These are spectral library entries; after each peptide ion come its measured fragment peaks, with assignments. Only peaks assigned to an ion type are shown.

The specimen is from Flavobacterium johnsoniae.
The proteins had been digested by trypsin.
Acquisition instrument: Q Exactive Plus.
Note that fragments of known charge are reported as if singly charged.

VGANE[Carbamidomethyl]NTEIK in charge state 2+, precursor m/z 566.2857
-----
#1 84.081,"25" <K-17 immonium>
#2 86.097,"8" <L/I immonium>
#3 129.102,"100" <a2>
#4 130.086,"22" <y1-17>
#5 147.113,"59" <y1>
#6 157.097,"68" <b2>
#7 228.134,"11" <b3>
#8 260.197,"26" <y2>
#9 342.178,"5" <b4>
#10 371.229,"4" <y3-18>
#11 389.241,"7" <y3>
#12 490.287,"11" <y4>
#13 604.330,"32" <y5>
#14 790.396,"24" <y6>
#15 887.409,"6" <y7-17>
#16 904.435,"58" <y7>
#17 975.475,"57" <y8>
#18 1015.470,"6" <y9-17>
#19 1032.495,"89" <y9>
-----
Estimated probability: 0.90

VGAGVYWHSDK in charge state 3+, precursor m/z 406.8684
-----
#1 101.071,"21" <int. GA-28>
#2 110.072,"7" <H immonium>
#3 129.066,"15" <int. GA>
#4 129.102,"49" <a2>
#5 130.086,"6" <y1-17>
#6 136.076,"21" <Y immonium>
#7 147.113,"13" <y1>
#8 157.097,"25" <b2>
#9 159.092,"4" <W immonium>
#10 186.087,"19" <int. GAG>
#11 225.098,"4" <int. HS>
#12 228.134,"5" <b3>
#13 257.160,"26" <a4>
#14 262.138,"5" <y2>
#15 285.155,"9" <b4>
#16 320.160,"3" <int. GVY>
#17 324.144,"7" <int. WH>
#18 340.125,"3" <int. HSD>
#19 349.172,"12" <y3>
#20 411.178,"1" <int. WHS>
#21 467.725,"5" <y7^2>
#22 468.222,"11" <y4-18>
#23 486.230,"28" <y4>
#24 526.202,"2" <int. WHSD>
#25 574.241,"2" <int. YWHS>
#26 654.293,"4" <y5-18>
#27 672.310,"35" <y5>
#28 817.360,"7" <y6-18>
#29 835.372,"100" <y6>
#30 934.435,"6" <y7>
#31 991.461,"40" <y8>
#32 1062.501,"6" <y9>
#33 1119.523,"8" <y10>
-----
Estimated probability: 0.99

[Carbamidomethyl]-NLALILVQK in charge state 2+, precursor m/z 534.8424
-----
#1 84.081,"3" <K-17 immonium>
#2 86.097,"30" <L/I immonium>
#3 101.071,"3" <Q immonium>
#4 129.102,"4" <y1-18>
#5 130.086,"2" <y1-17>
#6 144.077,"28" <a1>
#7 147.112,"6" <y1>
#8 157.134,"2" <int. LA-28>
#9 172.072,"22" <b1>
#10 185.128,"4" <int. LA>
#11 199.180,"2" <int. LI-28>
#12 227.175,"4" <int. LI>
#13 228.134,"4" <int. VQ>
#14 257.160,"100" <a2>
#15 268.129,"12" <b2-17>
#16 275.171,"17" <y2>
#17 285.155,"31" <b2>
#18 298.212,"15" <int. LAL>
#19 339.166,"10" <b3-17>
#20 340.258,"4" <int. LIL>
#21 341.218,"2" <int. LVQ>
#22 356.193,"10" <b3>
#23 374.239,"19" <y3>
#24 411.295,"17" <int. LALI>
#25 439.330,"2" <int. LILV>
#26 452.251,"3" <b4-17>
#27 454.304,"3" <int. ILVQ>
#28 469.274,"4" <b4>
#29 487.323,"25" <y4>
#30 582.364,"3" <b5>
#31 600.407,"22" <y5>
#32 713.491,"30" <y6>
#33 784.528,"77" <y7>
#34 897.603,"3" <y8>
-----
Estimated probability: 0.85

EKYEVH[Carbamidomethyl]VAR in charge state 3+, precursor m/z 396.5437
-----
#1 84.045,"16" <E-18 immonium>
#2 84.081,"49" <K-17 immonium>
#3 110.071,"6" <H immonium>
#4 136.076,"28" <Y immonium>
#5 175.119,"11" <y1>
#6 240.135,"10" <b2-18>
#7 319.692,"19" <y5^2>
#8 345.225,"25" <y3>
#9 384.212,"13" <y6^2>
#10 539.306,"40" <y4>
#11 930.479,"100" <y7>
-----
Estimated probability: 0.90